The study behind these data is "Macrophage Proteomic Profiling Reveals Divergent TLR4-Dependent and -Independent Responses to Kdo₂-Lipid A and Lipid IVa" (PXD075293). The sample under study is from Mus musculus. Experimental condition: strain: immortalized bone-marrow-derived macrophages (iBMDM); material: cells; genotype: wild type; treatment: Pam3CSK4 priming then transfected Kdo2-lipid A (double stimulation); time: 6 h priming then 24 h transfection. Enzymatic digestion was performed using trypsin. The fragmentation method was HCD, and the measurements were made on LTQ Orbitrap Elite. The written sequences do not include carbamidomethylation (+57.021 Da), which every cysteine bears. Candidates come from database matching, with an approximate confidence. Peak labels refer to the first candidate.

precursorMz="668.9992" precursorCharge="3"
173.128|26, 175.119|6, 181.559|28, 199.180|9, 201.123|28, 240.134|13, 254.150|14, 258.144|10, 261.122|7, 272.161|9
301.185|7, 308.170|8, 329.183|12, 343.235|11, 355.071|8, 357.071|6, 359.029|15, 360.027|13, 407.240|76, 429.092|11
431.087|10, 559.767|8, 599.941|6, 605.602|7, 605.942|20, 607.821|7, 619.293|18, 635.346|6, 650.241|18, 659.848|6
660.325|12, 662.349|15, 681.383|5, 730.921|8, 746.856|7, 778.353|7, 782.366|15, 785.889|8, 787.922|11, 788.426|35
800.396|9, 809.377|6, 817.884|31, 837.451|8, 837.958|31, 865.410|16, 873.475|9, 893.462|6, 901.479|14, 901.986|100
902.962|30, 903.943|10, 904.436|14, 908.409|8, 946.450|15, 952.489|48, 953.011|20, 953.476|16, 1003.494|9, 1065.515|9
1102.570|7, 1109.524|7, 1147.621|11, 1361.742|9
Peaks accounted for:
mz,ion
817.884,y14++
201.123,b2+
173.128,a2+
865.410,y15-H2O++
782.366,y13++
946.450,y17++
904.436,y7+
240.134,b3-H2O+
329.183,internal SGIA
258.144,b3+
1003.494,y8+
785.889,y14-CH4SO++
746.856,y12++
1102.570,y9+
809.377,y14-NH3++
175.119,y1+
Interpretation: LSGIAAENM(+15.99)VVTDVYNHR
Match confidence: 99%
Alternatives: none in contention
Molecular formula: C85H137N25O29S
Calculated monoisotopic mass: 2003.9735 Da
Precursor mass error: +1.1 ppm
Explained intensity: 23%
Cleavages seen: 10 of 17
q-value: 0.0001
Protein: Ubiquitin carboxyl-terminal hydrolase 4 (Usp4, P35123)
Protein's organism: Mus musculus
Precursor neutral mass: 2003.976 Da